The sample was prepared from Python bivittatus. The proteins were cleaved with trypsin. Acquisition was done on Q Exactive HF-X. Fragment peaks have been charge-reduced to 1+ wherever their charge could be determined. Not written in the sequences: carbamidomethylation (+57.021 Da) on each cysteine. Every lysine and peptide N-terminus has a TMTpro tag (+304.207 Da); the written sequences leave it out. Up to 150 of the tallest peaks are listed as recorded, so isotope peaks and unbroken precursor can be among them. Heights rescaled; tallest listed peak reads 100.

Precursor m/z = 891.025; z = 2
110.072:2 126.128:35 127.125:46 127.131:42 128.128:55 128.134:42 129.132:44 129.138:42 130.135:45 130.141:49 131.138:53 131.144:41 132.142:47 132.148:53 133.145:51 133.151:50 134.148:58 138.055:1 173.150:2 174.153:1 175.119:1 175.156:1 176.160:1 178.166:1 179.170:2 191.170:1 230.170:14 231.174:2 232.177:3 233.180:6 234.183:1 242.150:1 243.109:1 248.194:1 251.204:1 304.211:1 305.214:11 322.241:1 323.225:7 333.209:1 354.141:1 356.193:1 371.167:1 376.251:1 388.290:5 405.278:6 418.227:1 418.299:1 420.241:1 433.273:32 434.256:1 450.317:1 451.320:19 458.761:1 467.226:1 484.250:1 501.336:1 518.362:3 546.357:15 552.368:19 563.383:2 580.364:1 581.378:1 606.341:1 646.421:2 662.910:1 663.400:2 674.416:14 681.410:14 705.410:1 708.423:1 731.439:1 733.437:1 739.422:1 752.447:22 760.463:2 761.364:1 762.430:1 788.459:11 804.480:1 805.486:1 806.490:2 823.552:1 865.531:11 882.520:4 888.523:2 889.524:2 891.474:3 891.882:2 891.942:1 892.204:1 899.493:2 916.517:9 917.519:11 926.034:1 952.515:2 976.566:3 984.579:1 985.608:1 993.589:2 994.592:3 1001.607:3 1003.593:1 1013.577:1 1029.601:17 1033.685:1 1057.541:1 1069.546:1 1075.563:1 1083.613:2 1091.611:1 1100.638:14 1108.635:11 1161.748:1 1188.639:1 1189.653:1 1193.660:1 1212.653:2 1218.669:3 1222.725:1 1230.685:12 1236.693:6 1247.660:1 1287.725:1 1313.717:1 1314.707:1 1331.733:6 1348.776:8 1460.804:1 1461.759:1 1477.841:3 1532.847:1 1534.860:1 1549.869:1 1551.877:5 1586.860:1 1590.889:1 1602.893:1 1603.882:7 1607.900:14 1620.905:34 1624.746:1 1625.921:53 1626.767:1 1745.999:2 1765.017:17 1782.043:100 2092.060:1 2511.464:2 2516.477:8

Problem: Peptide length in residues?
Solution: It has 10 residues.

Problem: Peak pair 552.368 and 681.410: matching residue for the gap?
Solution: A difference of 129.042 is observed; it matches glutamate (E), residue mass 129.043.

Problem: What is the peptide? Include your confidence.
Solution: {"QLQNQLAETK": "99%"}

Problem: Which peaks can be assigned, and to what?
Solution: 134.148: tag reporter; 128.128: tag reporter; 132.148: tag reporter; 131.138: tag reporter; 133.145: tag reporter; 133.151: tag reporter; 130.141: tag reporter; 132.142: tag reporter; 127.125: tag reporter; 130.135: tag reporter; 129.132: tag reporter; 128.134: tag reporter; 127.131: tag reporter; 129.138: tag reporter; 131.144: tag reporter; 126.128: tag reporter; 433.273: b1; 752.447: y4; 451.320: y1; 552.368: y2; 1029.601: b6; 546.357: b2; 674.416: b3; 1100.638: b7; 681.410: y3; 788.459: b4; 865.531: y5; 305.214: cleaved tag; 916.517: b5; 1348.776: y9; 405.278: a1; 976.566: y6-NH3; 1218.669: y8-NH3; 518.362: a2; 1001.607: a6; 663.400: y3-H2O; 646.421: a3; 993.589: y6; 899.493: b5-NH3; 1212.653: b8-NH3; 1083.613: b7-NH3; 760.463: a4; 888.523: a5; 371.167: QNQ internal; 484.250: LQNQ internal; 356.193: LQN internal